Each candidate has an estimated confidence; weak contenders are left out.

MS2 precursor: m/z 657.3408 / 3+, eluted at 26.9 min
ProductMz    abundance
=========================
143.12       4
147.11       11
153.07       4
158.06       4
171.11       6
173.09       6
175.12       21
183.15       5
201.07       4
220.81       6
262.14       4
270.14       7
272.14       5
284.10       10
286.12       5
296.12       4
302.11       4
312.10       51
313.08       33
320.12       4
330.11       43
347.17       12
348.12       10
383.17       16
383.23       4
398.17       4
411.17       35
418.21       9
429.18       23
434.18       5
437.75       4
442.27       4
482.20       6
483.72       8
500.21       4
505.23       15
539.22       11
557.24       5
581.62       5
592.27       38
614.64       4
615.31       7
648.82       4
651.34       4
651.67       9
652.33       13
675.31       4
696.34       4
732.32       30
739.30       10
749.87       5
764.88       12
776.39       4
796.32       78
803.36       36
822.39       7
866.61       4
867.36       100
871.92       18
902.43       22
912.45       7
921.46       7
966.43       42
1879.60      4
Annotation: 147.11 y1 +K; 262.14 y2 +D; 696.34 y12^2; 764.88 y13^2 +H; 822.39 y14^2 +D; 871.92 y15^2 +V; 581.62 y15^3; 921.46 y16^2 +V; 614.64 y16^3; 442.27 b4; 912.45 b16^2; 651.34 precursor-18^3; 651.67 precursor-17^3
Suggested sequence: KVVDHYENPRNVGSLDK
Reliability: 0.90
Precursor mass error: -0.6 ppm; Cleavages seen: 7 of 16; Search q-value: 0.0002; Protein match: Iron-sulfur cluster assembly enzyme ISCU (ISCU, Q9H1K1); Position in protein: 38-54

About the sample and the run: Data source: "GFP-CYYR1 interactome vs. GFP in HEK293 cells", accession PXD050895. The origin of the sample is Homo sapiens. Sample conditions: strain: HEK293; material: cell lysate; extract: GFP-Trap affinity pull-down. enzyme=trypsin. Acquisition details: instrument Q Exactive HF-X, fragmentation HCD.